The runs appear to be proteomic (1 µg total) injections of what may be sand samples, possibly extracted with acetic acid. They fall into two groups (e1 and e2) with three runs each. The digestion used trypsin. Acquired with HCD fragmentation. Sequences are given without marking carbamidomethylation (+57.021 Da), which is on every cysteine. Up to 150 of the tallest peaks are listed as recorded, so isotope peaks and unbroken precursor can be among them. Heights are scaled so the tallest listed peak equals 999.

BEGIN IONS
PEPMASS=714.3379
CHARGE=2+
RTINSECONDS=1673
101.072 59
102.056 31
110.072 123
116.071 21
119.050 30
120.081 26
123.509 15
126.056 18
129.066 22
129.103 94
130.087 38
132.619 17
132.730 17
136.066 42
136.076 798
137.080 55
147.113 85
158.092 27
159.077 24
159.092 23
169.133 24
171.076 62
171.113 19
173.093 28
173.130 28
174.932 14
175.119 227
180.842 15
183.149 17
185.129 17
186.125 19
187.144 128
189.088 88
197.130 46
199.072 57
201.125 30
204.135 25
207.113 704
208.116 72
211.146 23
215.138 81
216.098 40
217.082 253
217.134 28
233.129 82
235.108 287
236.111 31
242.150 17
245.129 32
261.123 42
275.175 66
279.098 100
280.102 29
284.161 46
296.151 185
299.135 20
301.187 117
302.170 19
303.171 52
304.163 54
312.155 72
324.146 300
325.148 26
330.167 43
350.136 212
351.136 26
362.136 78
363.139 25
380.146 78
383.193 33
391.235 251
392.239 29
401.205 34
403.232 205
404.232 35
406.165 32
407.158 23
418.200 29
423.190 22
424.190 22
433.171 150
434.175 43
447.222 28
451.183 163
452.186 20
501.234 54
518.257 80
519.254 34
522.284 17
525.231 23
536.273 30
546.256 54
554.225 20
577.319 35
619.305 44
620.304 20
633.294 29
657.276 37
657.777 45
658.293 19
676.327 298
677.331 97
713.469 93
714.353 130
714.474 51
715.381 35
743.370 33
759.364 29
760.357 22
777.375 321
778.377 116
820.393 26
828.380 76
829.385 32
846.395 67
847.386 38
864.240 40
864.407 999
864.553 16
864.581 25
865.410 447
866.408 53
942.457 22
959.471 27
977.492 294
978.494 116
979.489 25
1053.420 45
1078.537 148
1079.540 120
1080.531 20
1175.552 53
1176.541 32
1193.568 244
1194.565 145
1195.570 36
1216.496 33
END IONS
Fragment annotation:
  175.12 y1
  304.16 y2
  403.23 y3
  518.26 y4
  619.31 y5
  676.33 y6
  777.38 y7
  864.41 y8
  977.49 y9
  1078.54 y10
  1193.57 y11
  235.11 b2
  350.14 b3
  451.18 b4
  158.09 y1-NH3
  501.23 y4-NH3
  759.36 y7-H2O
  846.40 y8-H2O
  847.39 y8-NH3
  1175.55 y11-H2O
  1176.54 y11-NH3
  433.17 b4-H2O
  546.26 b5-H2O
  633.29 b6-H2O
  207.11 a2
  423.19 a4
  159.08 internal-TG
  171.08 internal-ST-H2O
  173.13 internal-LS-CO
  187.14 internal-TL-CO
  189.09 internal-ST
  197.13 internal-TL-H2O
  199.07 internal-DT-H2O
  201.13 internal-LS
  215.14 internal-TL
  217.08 internal-DT
  279.10 internal-YD
  284.16 internal-TLS-H2O
  302.17 internal-TLS
  312.16 internal-DTL-H2O
  330.17 internal-DTL
  362.14 internal-YDT-H2O
  380.15 internal-YDT
  102.06 E immonium
  136.08 Y immonium
  137.08 Y immonium M+1
  208.12 a2 M+1
  236.11 b2 M+1
  280.10 internal-YD M+1
  351.14 b3 M+1
  363.14 internal-YDT-H2O M+1
  404.23 y3 M+1
  434.18 b4-H2O M+1
  452.19 b4 M+1
  620.30 y5 M+1
  677.33 y6 M+1
  778.38 y7 M+1
  865.41 y8 M+1
  866.41 y8 M+2
  978.49 y9 M+1
  1079.54 y10 M+1
  1194.57 y11 M+1
  1195.57 y11 M+2
Best candidate: AYDTLSTGTDVER
Conf.: 0.99
Elemental formula: C59H94N16O25; Theoretical neutral mass: 1426.6576 Da; Precursor mass error: +2.6 ppm; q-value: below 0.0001; Precursor neutral mass: 1426.661 Da; Residues the ladder does not order: A1-Y2